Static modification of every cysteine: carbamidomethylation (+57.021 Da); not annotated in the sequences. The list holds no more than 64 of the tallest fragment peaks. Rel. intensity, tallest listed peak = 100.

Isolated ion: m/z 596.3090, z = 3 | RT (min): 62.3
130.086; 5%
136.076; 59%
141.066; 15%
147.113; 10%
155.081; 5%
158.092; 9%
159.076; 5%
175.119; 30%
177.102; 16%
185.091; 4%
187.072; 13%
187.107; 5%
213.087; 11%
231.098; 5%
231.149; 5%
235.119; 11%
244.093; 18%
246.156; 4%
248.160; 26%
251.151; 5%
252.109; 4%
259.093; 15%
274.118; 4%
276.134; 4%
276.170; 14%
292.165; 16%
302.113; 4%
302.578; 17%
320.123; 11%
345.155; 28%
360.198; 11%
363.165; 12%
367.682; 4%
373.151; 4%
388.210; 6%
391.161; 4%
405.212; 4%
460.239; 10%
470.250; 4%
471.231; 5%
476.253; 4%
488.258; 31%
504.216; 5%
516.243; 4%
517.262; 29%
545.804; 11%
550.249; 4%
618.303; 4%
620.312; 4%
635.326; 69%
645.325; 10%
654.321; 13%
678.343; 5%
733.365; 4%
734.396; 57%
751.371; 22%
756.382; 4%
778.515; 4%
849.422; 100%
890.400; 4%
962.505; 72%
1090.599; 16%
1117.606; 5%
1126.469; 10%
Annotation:
y1+ +R: 175.119
y2+ +A: 246.156
y3+ +N: 360.198
y4+ +Q: 488.258
y5+ +F: 635.326
y6+ +V: 734.396
y7+ +D: 849.422
y8+ +I: 962.505
y9+ +K: 1090.599
y9++: 545.804
y12++ +EEY: 756.382
b2+ +FK: 276.170
b3+ +E: 405.212
y1-NH3+: 158.092
y4-H2O+: 470.250
y4-NH3+: 471.231
y5-NH3+: 618.303
b4-H2O+: 516.243
internal-EE-CO: 231.098
internal-EE: 259.093
internal-FQ: 276.134
internal-YK: 292.165
internal-KEEY: 550.249
imm. Y: 136.076
Interpretation: FKEEYKIDVFQNAR, 99%
PTMs: none; Molecular formula: C82H123N21O24; Error: +0.1 ppm; Explained intensity: 59%; Bond coverage: 11 of 13

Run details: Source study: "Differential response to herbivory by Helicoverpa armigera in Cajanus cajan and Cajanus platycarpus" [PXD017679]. Source organism: Cajanus cajan. Enzyme used for proteolysis: trypsin. Which instrument? Q Exactive HF.